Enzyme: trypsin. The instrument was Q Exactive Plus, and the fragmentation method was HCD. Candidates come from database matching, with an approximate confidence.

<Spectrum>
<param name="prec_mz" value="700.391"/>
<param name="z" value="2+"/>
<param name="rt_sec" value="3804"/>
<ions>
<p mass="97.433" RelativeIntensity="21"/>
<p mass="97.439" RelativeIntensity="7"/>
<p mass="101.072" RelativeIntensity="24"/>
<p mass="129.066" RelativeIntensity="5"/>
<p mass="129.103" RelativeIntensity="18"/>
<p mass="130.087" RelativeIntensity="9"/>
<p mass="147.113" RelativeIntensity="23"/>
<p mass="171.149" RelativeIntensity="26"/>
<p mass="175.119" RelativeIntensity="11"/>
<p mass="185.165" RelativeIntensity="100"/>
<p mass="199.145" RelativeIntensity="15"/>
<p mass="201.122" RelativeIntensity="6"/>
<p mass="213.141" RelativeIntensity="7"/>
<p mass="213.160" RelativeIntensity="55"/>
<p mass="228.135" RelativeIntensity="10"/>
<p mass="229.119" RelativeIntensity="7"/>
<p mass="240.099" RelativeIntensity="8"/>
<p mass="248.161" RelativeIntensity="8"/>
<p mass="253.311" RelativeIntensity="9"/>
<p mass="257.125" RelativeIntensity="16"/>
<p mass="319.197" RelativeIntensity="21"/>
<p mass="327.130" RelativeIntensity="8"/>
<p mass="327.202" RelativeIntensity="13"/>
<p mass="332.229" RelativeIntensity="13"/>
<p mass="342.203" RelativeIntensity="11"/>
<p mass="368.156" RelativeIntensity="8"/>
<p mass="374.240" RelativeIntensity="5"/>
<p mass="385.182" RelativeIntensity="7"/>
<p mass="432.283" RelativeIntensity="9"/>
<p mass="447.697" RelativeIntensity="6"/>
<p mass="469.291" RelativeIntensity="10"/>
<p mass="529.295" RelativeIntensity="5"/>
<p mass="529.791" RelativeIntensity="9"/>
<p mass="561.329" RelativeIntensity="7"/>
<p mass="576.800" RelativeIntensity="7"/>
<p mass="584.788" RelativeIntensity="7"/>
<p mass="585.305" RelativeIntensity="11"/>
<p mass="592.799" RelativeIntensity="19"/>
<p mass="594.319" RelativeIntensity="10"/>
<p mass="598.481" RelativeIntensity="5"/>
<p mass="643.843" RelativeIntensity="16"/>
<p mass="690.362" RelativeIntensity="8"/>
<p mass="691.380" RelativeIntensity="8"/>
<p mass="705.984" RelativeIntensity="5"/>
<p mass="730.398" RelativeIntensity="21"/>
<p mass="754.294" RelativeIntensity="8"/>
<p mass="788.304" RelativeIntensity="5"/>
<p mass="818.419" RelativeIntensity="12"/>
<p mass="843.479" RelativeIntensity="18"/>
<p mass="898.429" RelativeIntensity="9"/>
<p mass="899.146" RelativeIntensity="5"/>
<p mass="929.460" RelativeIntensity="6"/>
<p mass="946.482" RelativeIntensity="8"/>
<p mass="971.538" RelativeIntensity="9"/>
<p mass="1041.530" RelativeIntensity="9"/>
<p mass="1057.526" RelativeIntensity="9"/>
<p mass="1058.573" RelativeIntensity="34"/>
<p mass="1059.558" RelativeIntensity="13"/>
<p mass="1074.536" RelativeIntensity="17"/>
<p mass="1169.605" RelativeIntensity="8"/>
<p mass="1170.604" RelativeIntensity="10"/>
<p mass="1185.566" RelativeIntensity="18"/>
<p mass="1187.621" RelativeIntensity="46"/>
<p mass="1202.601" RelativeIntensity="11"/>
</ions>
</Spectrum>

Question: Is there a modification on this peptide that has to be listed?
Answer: No, none to report.

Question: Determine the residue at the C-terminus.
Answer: That is lysine (K).

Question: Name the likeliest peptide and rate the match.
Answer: IVESQINFHGKK [0.99]

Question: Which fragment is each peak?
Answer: imm. Q at 101.07, y1-H2O at 129.10, y1-NH3 at 130.09, y1 at 147.11, a2 at 185.17, internal-VE-CO at 201.12, b2 at 213.16, internal-IN at 228.14, internal-VE at 229.12, y3 at 332.23, b3 at 342.20, y4 at 469.29, y9++ at 529.79, y10-H2O++ at 585.31, y10++ at 594.32, y11++ at 643.84, prec-H2O++ at 691.38, y6 at 730.40, y7 at 843.48, y8 at 971.54, y9-NH3 at 1041.53, y9 at 1058.57, y10-H2O at 1169.61, y10-NH3 at 1170.60, y10 at 1187.62
Likely interfering peptide: VVQQQQEEIATK, charge 2, m/z 700.87; its peaks: b2 at 199.15, y2 at 248.16, y3 at 319.20, b3 at 327.20, y4 at 432.28, y6 at 690.36, y8 at 946.48, y9 at 1074.54, y10 at 1202.60